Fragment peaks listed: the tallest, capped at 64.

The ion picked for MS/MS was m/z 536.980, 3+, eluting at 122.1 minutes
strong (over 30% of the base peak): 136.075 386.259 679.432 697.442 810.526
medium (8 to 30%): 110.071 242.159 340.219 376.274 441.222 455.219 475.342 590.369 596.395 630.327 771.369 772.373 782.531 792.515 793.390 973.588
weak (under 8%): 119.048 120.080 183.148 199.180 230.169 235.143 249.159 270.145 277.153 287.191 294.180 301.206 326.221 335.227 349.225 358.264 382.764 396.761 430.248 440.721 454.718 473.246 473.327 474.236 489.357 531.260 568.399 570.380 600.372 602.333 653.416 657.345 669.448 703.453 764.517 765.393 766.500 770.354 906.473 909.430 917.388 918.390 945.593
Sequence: [TMT6plex]-EN[Deamidated]GVYLIDVK[TMT6plex] 95%
Modifications: a TMT 6/10/11-plex tag on the N-terminus, deamidation on N2 and a TMT 6/10/11-plex tag on K10
Monoisotopic mass: 1607.9176 Da
Share of listed intensity explained: 24%
Protein match: Calponin-homology (CH) domain-containing protein (FLNA, A0ABI7VSR4)
Protein positions: 2396-2405
Species: Felis catus
Stretches of unproven order: E1-N2
Labelled peaks: 136.075 -> imm(Y), 230.169 -> whole tag, 358.264 -> y1-18, 376.274 -> y1, 474.236 -> b2, 475.342 -> y2, 531.260 -> b3, 590.369 -> y3, 602.333 -> a4, 630.327 -> b4, 703.453 -> y4, 765.393 -> a5, 793.390 -> b5, 906.473 -> b6

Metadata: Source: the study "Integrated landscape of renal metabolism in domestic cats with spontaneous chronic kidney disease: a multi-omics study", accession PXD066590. The sample was obtained from Felis catus. Enzymatic digestion was performed using trypsin. These spectra were measured on Orbitrap Fusion Lumos.